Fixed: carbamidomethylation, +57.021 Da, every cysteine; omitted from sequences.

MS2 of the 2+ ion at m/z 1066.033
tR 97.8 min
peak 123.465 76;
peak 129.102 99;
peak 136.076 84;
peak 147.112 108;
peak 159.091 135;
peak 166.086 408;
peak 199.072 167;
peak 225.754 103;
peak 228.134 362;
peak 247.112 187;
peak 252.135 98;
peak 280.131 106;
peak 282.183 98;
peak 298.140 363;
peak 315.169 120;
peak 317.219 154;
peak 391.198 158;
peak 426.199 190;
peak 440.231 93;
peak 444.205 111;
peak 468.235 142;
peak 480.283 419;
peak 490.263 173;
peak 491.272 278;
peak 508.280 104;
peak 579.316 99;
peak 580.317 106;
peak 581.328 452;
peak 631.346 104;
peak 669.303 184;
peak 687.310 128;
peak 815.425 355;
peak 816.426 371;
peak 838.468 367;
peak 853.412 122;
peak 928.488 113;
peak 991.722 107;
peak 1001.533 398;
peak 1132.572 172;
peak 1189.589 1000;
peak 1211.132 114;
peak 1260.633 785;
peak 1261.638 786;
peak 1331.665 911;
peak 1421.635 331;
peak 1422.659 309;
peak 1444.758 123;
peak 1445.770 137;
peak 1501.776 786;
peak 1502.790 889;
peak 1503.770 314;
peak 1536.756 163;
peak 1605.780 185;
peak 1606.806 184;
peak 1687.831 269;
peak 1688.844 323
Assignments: 129.102 y1-H2O | 136.076 imm(Y) | 147.112 y1 | 159.091 imm(W) | 199.072 b2-H2O | 228.134 int. VQ | 298.140 b3-H2O | 315.169 int. SVQ | 317.219 y3 | 426.199 b4-H2O | 444.205 b4 | 480.283 y4 | 581.328 y5 | 669.303 b6-H2O | 687.310 b6 | 838.468 y8 | 853.412 b8-H2O | 1001.533 y9 | 1132.572 y10 | 1189.589 y11 | 1260.633 y12 | 1261.638 y12 13C | 1331.665 y13 | 1444.758 y14 | 1445.770 y14 13C | 1501.776 y15 | 1502.790 y15 13C | 1687.831 y16 | 1688.844 y16 13C
Candidates:
* ESVQWGLAAGMYSGLTYGLK, secure, 99%
Formula: C97H147N23O29S
Calculated mass: 2130.0456 Da
Explained intensity: 68%
Cleavages seen: 13 of 19
Source protein: Uncharacterized protein (LOC101260856, A0A3Q7EF07)
Observed mass: 2130.051 Da
Residues whose order the peaks leave open: E1-Q4, S13-L15, G18-L19

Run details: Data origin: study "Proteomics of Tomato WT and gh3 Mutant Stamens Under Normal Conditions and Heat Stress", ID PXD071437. Sample species: Solanum lycopersicum. The sample: strain: Micro-Tom; material: stamens from 10 mm floral buds. Protein digestion was performed with trypsin. The instrument was Q Exactive.